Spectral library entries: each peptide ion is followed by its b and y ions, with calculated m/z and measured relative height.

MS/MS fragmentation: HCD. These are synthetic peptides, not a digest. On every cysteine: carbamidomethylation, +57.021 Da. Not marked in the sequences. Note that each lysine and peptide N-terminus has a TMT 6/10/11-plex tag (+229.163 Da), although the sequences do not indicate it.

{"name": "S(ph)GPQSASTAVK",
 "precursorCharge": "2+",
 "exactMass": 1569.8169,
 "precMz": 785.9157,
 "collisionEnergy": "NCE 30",
 "peakList": {"376.276": [100, "y1"], "397.169": [92, "b1"], "454.190": [18, "b2"], "475.344": [35, "y2"], "546.381": [25, "y3"], "647.429": [19, "y4"], "679.301": [10, "b4"], "734.461": [40, "y5"], "766.333": [5, "b5"], "805.498": [26, "y6"], "892.530": [24, "y7"], "1096.487": [7, "b9"], "1117.641": [17, "y9"], "1174.663": [44, "y10"], "1195.556": [18, "b10"]}}

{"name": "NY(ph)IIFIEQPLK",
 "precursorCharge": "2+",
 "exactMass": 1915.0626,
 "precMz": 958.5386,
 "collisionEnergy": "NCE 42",
 "peakList": {"344.213": [50, "b1"], "376.276": [100, "y1"], "489.360": [9, "y2"], "586.413": [80, "y3"], "587.243": [65, "b2"], "700.327": [61, "b3"], "714.471": [7, "y4"], "813.411": [47, "b4"], "843.514": [8, "y5"], "956.598": [4, "y6"], "960.479": [29, "b5"], "1073.563": [10, "b6"], "1103.666": [5, "y7"], "1202.606": [5, "b7"], "1216.750": [2, "y8"], "1330.665": [3, "b8"]}}

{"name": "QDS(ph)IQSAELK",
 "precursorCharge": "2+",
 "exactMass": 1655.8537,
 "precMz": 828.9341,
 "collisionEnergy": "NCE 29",
 "peakList": {"358.229": [37, "b1"], "376.276": [74, "y1"], "473.256": [100, "b2"], "489.360": [49, "y2"], "618.402": [22, "y3"], "689.440": [22, "y4"], "776.472": [40, "y5"], "881.397": [9, "b5"], "904.530": [28, "y6"], "1017.614": [38, "y7"], "1168.508": [10, "b8"], "1184.613": [17, "y8"]}}